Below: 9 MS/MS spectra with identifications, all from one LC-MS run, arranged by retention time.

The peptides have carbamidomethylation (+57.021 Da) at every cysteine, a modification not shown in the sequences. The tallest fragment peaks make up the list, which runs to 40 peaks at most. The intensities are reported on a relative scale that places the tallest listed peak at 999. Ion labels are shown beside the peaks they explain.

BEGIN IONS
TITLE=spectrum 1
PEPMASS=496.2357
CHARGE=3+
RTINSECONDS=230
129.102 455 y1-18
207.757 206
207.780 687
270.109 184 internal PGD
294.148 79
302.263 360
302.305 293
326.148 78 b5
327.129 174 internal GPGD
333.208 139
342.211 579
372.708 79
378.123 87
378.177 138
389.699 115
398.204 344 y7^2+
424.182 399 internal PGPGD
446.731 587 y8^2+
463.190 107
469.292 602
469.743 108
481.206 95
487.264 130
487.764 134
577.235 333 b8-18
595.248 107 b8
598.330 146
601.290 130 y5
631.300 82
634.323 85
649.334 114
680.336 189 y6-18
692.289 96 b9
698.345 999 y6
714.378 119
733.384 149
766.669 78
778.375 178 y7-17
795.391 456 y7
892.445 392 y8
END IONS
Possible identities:
  GGGPGPGDPPPSETHK	good, 90%

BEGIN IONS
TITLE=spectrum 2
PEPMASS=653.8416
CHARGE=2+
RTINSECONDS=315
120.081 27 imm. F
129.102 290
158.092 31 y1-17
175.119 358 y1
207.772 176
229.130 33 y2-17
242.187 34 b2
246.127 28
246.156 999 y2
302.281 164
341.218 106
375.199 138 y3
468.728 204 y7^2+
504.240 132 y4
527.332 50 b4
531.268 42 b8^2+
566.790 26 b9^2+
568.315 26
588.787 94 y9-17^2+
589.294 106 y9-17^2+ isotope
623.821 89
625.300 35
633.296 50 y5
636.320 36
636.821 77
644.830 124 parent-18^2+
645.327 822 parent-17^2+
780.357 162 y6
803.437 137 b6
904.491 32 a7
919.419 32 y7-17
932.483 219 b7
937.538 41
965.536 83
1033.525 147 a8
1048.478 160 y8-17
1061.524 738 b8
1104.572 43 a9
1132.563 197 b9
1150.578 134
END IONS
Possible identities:
  LKERFEEEAR	firm, 99%

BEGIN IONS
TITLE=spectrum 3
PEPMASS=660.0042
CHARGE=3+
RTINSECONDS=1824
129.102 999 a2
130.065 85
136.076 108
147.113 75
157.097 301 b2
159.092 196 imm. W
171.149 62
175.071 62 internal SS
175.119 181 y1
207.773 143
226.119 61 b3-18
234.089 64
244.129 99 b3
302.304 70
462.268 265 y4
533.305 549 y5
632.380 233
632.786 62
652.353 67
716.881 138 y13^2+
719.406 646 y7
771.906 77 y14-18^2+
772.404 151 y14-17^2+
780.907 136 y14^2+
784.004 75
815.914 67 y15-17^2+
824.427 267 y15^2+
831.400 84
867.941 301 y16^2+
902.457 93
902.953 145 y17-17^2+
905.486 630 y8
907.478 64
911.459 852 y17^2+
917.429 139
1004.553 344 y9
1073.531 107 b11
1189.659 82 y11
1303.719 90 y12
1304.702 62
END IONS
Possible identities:
  GVSSSQENGKVWSVASTVR	firm, 99%

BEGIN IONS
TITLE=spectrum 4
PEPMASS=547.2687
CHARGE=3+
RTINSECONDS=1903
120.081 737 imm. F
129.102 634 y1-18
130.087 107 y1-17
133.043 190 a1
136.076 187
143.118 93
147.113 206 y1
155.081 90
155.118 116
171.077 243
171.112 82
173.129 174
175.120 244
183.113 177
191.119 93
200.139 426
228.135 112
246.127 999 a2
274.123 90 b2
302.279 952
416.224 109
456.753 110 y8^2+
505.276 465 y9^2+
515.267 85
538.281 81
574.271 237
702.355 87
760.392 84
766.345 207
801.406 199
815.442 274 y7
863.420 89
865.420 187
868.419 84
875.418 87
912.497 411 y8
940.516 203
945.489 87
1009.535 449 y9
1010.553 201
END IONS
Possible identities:
  CLADGNPPPHFSISK	good, 90%

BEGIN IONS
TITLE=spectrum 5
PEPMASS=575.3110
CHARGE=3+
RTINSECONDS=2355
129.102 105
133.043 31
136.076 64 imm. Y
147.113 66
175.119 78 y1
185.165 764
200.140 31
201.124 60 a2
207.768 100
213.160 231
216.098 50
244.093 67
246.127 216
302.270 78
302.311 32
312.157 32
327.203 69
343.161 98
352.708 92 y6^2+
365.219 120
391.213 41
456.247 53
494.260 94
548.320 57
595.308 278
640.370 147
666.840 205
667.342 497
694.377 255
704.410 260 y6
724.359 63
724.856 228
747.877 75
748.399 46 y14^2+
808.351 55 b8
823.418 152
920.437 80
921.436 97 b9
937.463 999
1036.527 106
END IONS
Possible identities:
  VEAADHQGIVPAVYVR	good, 90%

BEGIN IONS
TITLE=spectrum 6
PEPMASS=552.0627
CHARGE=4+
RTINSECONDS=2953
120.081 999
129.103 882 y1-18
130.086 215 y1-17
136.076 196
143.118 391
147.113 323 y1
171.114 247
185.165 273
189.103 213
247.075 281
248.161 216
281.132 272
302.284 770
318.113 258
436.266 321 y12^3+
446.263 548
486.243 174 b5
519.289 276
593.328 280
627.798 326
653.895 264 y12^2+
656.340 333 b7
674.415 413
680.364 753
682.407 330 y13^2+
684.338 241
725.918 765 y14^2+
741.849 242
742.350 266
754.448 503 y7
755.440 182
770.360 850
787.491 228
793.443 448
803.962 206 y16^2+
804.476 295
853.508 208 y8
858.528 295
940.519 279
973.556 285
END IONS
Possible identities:
  MPSLGIGVSGPEVKVPKGPEVK	good, 90%

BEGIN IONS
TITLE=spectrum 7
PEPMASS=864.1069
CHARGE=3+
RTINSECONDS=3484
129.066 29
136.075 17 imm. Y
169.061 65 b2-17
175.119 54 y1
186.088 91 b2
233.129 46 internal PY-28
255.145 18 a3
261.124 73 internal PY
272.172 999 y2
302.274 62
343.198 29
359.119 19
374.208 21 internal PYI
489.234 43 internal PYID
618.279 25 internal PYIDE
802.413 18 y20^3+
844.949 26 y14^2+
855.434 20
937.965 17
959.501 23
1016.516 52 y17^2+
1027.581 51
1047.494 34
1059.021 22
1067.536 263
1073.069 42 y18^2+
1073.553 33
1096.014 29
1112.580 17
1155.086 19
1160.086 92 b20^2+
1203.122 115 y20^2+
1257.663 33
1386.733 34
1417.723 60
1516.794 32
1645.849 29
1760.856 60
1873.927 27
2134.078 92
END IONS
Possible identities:
  GQPYIDEVGTFKERIQWVGDPR	good, 90%

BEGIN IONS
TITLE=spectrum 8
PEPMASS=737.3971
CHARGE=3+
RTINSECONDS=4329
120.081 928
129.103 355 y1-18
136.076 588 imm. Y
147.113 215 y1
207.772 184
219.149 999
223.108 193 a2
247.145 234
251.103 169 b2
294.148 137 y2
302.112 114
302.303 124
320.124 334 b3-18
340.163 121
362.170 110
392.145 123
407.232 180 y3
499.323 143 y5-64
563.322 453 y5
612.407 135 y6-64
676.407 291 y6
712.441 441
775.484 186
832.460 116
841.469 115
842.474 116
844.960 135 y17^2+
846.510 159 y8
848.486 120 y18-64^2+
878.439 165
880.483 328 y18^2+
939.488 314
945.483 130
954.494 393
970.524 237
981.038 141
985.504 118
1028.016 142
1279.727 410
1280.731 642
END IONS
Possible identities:
  YSSLAEAASKADGLAVIGVLM(+15.99)K	good, 90%

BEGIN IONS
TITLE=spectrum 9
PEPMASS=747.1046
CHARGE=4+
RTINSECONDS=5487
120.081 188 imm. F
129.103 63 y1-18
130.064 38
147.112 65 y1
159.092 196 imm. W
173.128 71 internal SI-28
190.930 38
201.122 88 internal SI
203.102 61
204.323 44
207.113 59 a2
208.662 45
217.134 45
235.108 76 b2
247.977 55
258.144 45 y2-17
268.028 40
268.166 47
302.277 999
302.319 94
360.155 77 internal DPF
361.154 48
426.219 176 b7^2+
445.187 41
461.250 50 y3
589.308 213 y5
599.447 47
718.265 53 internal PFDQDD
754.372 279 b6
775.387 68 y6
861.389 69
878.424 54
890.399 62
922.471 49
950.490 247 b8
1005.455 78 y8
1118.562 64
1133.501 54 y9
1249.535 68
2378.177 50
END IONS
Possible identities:
  SFIKDYPVVSIEDPFDQDDWGAWQK	good, 90%

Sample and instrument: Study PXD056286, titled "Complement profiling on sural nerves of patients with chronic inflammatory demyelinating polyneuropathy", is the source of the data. In terms of species, the sample is from Homo sapiens. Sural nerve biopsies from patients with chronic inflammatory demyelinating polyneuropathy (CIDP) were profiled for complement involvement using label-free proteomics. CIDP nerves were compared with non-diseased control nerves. Sample details: material: sural nerve. Proteolysis: trypsin. Data were collected with HCD fragmentation on Q Exactive HF.